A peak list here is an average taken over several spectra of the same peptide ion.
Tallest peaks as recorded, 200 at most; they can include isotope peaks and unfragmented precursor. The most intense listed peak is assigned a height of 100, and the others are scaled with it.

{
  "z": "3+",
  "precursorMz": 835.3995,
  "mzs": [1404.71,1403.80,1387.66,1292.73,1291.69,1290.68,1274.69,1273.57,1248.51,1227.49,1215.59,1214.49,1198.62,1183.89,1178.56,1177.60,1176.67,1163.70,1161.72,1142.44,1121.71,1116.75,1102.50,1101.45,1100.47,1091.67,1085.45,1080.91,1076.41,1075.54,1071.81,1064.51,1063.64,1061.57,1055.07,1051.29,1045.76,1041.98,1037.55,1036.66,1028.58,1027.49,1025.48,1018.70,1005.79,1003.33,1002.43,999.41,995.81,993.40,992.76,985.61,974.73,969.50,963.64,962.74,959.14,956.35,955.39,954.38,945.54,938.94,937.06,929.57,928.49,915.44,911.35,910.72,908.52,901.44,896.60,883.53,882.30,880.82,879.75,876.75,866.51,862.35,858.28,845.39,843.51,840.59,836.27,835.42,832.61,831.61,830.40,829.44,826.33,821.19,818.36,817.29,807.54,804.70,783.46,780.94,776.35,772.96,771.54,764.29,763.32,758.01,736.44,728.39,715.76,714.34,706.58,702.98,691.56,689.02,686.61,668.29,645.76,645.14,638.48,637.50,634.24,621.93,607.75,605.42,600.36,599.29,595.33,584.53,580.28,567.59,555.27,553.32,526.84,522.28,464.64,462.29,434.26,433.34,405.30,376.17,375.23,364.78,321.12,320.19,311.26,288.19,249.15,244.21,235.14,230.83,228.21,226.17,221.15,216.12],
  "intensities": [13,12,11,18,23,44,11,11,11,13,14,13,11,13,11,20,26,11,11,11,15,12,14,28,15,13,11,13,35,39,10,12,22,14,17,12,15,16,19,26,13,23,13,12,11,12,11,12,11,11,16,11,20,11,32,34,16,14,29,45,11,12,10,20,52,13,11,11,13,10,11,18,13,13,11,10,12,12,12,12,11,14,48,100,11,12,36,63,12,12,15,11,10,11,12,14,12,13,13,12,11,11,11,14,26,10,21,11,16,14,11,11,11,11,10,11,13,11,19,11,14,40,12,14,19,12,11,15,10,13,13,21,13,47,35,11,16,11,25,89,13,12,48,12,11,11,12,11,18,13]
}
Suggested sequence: Q(pyro)HALFSGDDFLNTFVTEHSSIR (firm, 99%)
Elemental formula: C112H162N30O36; Monoisotopic mass: 2503.1768 Da; Protein's organism: Escherichia coli
Interpreted peaks: 221.15 = a2, 249.15 = b2, 288.19 = y2, 320.19 = b3, 375.23 = y3, 433.34 = b4, 434.26 = b4 M+1, 462.29 = y4, 580.28 = b5, 599.29 = y5, 600.36 = y5 M+1, 728.39 = y6, 829.44 = y7, 830.40 = y7 M+1, 928.49 = y8, 929.57 = y8 M+1, 954.38 = b9, 955.39 = b9 M+1, 962.74 = y17^2+, 1036.66 = y18^2+, 1075.54 = y9, 1101.45 = b10, 1102.50 = b10 M+1, 1176.67 = y10, 1177.60 = y10 M+1, 1214.49 = b11, 1290.68 = y11, 1291.69 = y11 M+1, 1403.80 = y12, 1404.71 = y12 M+1

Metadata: Species of origin: Escherichia coli. Ion dissociation was performed by HCD. Expect fragment mass errors of up to 0.5 m/z.